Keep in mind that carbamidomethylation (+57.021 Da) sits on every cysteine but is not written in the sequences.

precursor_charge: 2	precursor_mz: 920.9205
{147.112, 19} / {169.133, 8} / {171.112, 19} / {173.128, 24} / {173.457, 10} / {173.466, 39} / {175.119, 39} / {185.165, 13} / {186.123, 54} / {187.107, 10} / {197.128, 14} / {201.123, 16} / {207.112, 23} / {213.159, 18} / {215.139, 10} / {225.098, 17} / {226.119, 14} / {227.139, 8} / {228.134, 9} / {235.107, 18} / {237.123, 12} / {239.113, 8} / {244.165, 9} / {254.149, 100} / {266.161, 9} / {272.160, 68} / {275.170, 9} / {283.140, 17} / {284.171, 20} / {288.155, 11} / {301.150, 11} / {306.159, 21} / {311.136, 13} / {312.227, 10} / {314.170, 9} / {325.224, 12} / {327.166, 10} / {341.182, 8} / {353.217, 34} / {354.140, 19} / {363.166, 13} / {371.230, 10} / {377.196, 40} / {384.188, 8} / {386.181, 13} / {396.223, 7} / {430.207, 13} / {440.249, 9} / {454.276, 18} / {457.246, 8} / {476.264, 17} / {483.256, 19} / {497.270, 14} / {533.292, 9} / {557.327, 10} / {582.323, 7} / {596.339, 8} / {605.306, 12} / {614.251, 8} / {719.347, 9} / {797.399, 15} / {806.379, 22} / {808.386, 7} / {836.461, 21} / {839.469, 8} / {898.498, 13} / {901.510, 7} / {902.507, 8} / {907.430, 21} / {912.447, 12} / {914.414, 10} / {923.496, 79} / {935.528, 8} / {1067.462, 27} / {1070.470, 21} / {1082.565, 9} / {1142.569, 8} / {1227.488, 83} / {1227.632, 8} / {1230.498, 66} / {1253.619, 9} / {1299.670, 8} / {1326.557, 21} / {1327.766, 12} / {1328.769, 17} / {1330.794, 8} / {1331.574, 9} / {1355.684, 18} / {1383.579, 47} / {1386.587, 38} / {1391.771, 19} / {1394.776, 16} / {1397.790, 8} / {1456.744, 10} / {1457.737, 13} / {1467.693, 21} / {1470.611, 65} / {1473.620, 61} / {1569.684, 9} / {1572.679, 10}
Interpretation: GITVSGVCCTSNEVAMR
Chance of being right: 99%
Close rivals: none
Elemental formula: C72H125N23O27S3 | Calculated monoisotopic mass: 1839.8277 Da | Precursor error: -0.7 ppm | Share of listed intensity explained: 38% | Bonds covered: 15 of 16 | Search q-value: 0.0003 | Precursor neutral mass: 1839.826 Da
Assigned peaks:
* 171.112 = b2
* 175.119 = y1
* 244.165 = a3
* 254.149 = b3-H2O
* 272.160 = b3
* 288.155 = int(TVS)
* 306.159 = y2
* 353.217 = b4-H2O
* 371.230 = b4
* 377.196 = y3
* 440.249 = b5-H2O
* 476.264 = y4
* 497.270 = b6-H2O
* 596.339 = b7-H2O
* 605.306 = y5
* 614.251 = y10(2+)
* 719.347 = y6
* 806.379 = y7
* 907.430 = y8
* 1067.462 = y9
* 1227.488 = y10
* 1326.557 = y11
* 1383.579 = y12
* 1470.611 = y13
* 1569.684 = y14

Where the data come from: Mouse cecal microbial communities were incubated anaerobically in diluted medium with inulin, either unlabeled or uniformly 13C-labeled, to trace substrate assimilation into proteins by proteomic stable isotope probing. Samples were taken over a 24-hour time course (0–24 h) with biological replicates and analysed by label-free metaproteomics. Enzyme used for proteolysis: trypsin. Instrument: Orbitrap Fusion, HCD.